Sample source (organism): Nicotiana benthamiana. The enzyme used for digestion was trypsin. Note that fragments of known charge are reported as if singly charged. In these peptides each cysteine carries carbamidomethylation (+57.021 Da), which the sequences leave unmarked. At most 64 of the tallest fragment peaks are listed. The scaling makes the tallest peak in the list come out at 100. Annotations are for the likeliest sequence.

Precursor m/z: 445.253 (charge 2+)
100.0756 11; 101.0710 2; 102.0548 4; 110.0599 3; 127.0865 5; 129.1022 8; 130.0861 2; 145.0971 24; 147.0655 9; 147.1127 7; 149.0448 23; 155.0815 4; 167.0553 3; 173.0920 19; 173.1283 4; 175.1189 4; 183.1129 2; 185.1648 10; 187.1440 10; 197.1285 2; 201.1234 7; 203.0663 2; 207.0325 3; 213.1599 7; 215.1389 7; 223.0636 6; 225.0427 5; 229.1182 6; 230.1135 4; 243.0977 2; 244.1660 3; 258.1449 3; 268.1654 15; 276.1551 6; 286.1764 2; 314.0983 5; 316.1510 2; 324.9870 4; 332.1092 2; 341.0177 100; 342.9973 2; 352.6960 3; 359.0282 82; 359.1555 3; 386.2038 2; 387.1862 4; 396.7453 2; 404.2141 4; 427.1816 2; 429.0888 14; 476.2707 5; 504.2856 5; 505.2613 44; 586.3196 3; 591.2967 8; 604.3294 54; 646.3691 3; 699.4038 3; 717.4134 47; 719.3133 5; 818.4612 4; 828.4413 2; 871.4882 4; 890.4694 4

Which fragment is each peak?
- y1+, 147.11
- y2+, 276.16
- y3+, 404.21
- y4+, 505.26
- y5+, 604.33
- y6+, 717.41
- y7+, 818.46
- b2+, 173.09
- b3+, 286.18
- y1-H2O+, 129.10
- y1-NH3+, 130.09
- y2-H2O+, 258.14
- y3-H2O+, 386.20
- y3-NH3+, 387.19
- y5-H2O+, 586.32
- y6-H2O+, 699.40
- b2-H2O+, 155.08
- b3-H2O+, 268.17
- a2+, 145.10
- int(TQE), 359.16
- Q immonium, 101.07
- E immonium, 102.05

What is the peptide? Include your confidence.
ATLVTQEK (99%)

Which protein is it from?
FACT complex subunit (LOC104232678, A0A1U7X3H4, Nicotiana sylvestris), residues 659 to 666 (shared; other genes: 8).

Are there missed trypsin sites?
None present.